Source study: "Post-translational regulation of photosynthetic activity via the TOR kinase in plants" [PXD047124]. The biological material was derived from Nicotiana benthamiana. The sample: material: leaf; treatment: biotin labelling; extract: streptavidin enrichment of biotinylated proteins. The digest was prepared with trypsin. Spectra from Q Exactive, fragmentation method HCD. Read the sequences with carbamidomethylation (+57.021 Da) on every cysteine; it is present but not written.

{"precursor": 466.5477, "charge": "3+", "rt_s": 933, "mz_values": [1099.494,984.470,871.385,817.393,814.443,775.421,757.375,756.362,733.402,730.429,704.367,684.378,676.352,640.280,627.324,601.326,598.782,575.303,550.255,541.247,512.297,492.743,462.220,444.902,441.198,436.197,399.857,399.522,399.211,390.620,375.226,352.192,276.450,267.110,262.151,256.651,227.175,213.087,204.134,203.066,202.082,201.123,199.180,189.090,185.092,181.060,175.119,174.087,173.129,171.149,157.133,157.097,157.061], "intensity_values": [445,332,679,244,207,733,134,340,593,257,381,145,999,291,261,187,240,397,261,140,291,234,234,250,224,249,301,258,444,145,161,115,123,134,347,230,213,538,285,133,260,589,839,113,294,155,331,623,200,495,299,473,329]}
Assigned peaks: 175.119 (y_1 +R), 262.151 (y_2 +S), 399.211 (y_3 +H), 512.297 (y_4 +L), 256.651 (y_4^2), 627.324 (y_5 +D), 756.362 (y_6 +E), 871.385 (y_7 +D), 436.197 (y_7^2), 984.470 (y_8 +I), 492.743 (y_8^2), 1099.494 (y_9 +D), 550.255 (y_9^2), 598.782 (y_10^2 +P), 399.522 (y_10^3), 202.082 (b_2 +NS), 541.247 (y_9-H2O^2), 174.087 (a_2), 441.198 (int(PDID)), 399.857 (y_10^3+i)
Proposed peptides: {"NSPDIDEDLHSR": 0.99}
PTMs: none | Chemical formula: C56H88N18O24 | Share of listed intensity explained: 38% | Bonds covered: 10 of 11 | Measured neutral mass: 1396.621 Da | Order not shown by the fragments: N1-S2